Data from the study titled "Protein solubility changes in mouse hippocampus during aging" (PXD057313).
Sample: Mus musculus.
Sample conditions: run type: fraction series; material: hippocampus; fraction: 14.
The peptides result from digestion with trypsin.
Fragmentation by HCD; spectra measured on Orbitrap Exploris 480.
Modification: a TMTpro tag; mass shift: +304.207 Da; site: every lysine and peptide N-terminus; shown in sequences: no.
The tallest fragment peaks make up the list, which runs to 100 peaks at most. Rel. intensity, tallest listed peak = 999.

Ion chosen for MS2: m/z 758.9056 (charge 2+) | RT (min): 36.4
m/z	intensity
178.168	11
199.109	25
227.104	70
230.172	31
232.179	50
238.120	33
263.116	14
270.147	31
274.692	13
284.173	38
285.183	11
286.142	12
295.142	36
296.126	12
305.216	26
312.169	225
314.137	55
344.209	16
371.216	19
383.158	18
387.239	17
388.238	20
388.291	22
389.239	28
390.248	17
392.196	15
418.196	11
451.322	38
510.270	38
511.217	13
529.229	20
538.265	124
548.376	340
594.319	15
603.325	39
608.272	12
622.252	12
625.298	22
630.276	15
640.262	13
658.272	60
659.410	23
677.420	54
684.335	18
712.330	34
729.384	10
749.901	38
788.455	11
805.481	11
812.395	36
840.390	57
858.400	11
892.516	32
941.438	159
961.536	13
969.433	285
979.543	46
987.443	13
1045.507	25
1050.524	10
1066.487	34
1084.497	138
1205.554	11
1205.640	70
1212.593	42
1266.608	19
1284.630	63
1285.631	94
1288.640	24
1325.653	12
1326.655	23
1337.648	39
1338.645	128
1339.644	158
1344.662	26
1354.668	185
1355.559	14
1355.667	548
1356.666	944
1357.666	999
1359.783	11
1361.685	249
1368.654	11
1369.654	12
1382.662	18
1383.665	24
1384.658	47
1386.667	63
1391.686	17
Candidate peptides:
* MEM(ox)QEPK: 0.45
* M(ox)EMQEPK: 0.40
The fragments leave the site open.
Taxon: Mus musculus
Precursor neutral mass: 1515.797 Da
Assigned peaks, taking the likeliest candidate: y1 451.322, y2 548.376, y3 677.420, y4 805.481, b3 712.330, b4 840.390, b5 969.433, b6 1066.487, y3-18 659.410, y4-17 788.455, a3 684.335, a4 812.395, a5 941.438, precursor-18^2 749.901, cleaved tag 305.216